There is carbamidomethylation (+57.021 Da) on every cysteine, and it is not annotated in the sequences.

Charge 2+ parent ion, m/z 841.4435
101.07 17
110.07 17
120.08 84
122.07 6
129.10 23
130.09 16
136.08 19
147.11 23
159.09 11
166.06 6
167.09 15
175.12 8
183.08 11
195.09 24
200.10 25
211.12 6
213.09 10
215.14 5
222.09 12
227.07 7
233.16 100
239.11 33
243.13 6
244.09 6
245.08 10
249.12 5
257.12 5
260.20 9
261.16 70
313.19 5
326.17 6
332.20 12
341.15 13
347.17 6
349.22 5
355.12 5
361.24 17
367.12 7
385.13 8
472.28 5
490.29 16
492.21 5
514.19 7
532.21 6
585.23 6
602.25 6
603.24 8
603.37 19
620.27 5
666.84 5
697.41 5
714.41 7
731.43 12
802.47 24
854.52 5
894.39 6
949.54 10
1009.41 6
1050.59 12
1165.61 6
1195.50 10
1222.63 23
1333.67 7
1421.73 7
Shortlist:
1) FLAQGDTFAQLETLK - very high, 99%
Chemical formula: C77H120N18O24 | Precursor mass error: +0.1 ppm | Matched intensity: 65% | Cleavages seen: 13 of 14 | Organism: Homo sapiens | Measured neutral mass: 1680.872 Da | Order not fixed by the main ion series: F1-L2
Annotated peaks:
101.07 17 imm Q
110.07 17 unknown
120.08 84 imm F
122.07 6 unknown
129.10 23 y1-H2O
130.09 16 y1-NH3
136.08 19 unknown
147.11 23 y1
159.09 11 unknown
166.06 6 unknown
167.09 15 unknown
175.12 8 unknown
183.08 11 unknown
195.09 24 unknown
200.10 25 internal AQ
211.12 6 unknown
213.09 10 unknown
215.14 5 internal TL
222.09 12 unknown
227.07 7 unknown
233.16 100 a2
239.11 33 unknown
243.13 6 internal LE
244.09 6 unknown
245.08 10 unknown
249.12 5 internal TF
257.12 5 internal AQG
260.20 9 y2
261.16 70 b2
313.19 5 internal LAQ
326.17 6 unknown
332.20 12 b3
341.15 13 unknown
347.17 6 internal FAQ
349.22 5 unknown
355.12 5 unknown
361.24 17 y3
367.12 7 unknown
385.13 8 unknown
472.28 5 y4-H2O
490.29 16 y4
492.21 5 unknown
514.19 7 unknown
532.21 6 unknown
585.23 6 unknown
602.25 6 unknown
603.24 8 unknown
603.37 19 y5
620.27 5 unknown
666.84 5 y12-H2O++
697.41 5 unknown
714.41 7 y6-NH3
731.43 12 y6
802.47 24 y7
854.52 5 unknown
894.39 6 unknown
949.54 10 y8
1009.41 6 unknown
1050.59 12 y9
1165.61 6 y10
1195.50 10 unknown
1222.63 23 y11
1333.67 7 y12-NH3
1421.73 7 y13

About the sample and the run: Source organism: Homo sapiens. The digest was prepared with trypsin. Spectra were acquired by HCD fragmentation.